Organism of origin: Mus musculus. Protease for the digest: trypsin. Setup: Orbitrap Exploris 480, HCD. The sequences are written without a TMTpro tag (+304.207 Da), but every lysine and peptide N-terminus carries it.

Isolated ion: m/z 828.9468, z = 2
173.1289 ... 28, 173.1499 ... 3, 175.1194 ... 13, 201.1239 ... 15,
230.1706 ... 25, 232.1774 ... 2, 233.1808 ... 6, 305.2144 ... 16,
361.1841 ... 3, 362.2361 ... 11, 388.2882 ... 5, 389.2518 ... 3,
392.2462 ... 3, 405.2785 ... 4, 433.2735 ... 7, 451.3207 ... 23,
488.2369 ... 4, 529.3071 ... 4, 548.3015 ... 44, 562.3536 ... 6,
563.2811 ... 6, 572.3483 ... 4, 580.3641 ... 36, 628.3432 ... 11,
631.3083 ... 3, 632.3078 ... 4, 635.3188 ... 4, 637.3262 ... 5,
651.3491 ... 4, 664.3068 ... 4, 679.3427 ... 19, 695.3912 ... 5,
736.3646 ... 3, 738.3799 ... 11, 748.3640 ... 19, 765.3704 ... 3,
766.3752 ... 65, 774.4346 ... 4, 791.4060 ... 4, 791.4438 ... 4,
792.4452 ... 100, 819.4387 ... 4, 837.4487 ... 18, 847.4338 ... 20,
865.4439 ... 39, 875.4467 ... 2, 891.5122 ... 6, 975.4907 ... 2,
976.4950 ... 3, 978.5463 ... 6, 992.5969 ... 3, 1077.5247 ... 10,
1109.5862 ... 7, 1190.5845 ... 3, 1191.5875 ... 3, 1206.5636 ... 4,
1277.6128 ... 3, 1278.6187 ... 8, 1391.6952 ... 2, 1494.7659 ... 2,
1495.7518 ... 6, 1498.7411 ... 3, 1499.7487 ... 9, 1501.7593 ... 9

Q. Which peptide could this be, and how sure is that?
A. GADMSVPDEK (0.99)

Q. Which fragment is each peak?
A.
* 305.2144 = cleaved tag
* 362.2361 = b1
* 405.2785 = a2
* 433.2735 = b2
* 451.3207 = y1
* 548.3015 = b3
* 562.3536 = y2-H2O
* 580.3641 = y2
* 651.3491 = a4
* 679.3427 = b4
* 695.3912 = y3
* 738.3799 = a5
* 748.3640 = b5-H2O
* 766.3752 = b5
* 774.4346 = y4-H2O
* 792.4452 = y4
* 837.4487 = a6
* 847.4338 = b6-H2O
* 865.4439 = b6
* 891.5122 = y5
* 978.5463 = y6
* 1077.5247 = b8
* 1109.5862 = y7
* 1206.5636 = b9
* 1278.6187 = y9-NH3

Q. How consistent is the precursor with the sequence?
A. The m/z should be 828.9416 in theory, so the error is +6.3 ppm.